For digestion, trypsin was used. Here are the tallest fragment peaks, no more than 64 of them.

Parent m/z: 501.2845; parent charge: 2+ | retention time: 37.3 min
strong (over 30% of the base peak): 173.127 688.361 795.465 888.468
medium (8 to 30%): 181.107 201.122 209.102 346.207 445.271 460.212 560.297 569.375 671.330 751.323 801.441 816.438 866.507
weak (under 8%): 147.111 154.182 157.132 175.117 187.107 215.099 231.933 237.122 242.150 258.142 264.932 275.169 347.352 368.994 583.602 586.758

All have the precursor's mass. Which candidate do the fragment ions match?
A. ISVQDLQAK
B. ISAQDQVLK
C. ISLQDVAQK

Answer: C

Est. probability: 99%
Annotated peaks: y1 (147.11), y2 (275.17), y3 (346.21), y4 (445.27), y5 (560.30), y6 (688.36), y7 (801.44), y8 (888.47), b2 (201.12), y2-NH3 (258.14), y6-NH3 (671.33), a2 (173.13), int(DV-CO) (187.11), int(DV) (215.10), int(LQ) (242.15)